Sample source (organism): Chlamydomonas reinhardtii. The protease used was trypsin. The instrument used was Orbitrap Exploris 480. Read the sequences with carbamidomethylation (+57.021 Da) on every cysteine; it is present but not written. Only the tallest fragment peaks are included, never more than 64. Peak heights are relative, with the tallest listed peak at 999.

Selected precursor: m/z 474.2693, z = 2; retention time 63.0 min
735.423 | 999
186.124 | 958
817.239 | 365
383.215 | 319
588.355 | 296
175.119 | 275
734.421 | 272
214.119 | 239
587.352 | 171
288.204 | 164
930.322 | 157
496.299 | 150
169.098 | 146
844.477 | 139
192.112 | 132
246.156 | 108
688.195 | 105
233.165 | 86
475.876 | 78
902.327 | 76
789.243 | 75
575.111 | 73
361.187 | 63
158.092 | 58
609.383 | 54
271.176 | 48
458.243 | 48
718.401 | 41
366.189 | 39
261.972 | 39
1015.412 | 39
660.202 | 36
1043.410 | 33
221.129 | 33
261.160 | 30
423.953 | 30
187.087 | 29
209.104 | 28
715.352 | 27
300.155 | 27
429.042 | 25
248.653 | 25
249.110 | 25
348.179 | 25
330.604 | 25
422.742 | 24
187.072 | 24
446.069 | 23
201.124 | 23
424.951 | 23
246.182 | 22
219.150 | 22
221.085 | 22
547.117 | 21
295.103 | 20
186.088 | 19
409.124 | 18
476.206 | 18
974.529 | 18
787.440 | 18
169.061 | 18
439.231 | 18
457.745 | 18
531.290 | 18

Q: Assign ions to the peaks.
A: 158.092 y1-NH3+, 175.119 y1+, 186.124 a2+, 214.119 b2+, 271.176 y2-NH3+, 288.204 y2+, 300.155 int(IGE), 361.187 b3+, 531.290 b5+, 587.352 y5+, 734.421 y6+

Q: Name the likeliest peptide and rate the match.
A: NVFIGELR
ID confidence: 0.95
Competing matches: none found

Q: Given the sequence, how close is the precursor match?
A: The computed m/z is 474.2691; the error is therefore +0.5 ppm.

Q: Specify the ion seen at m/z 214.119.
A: m/z 214.119: b2+, the first 2 residues (NV), charge 1+.

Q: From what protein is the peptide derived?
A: Uncharacterized protein (CHLRE_08g379200v5, A8IZ88), residues 105 to 112.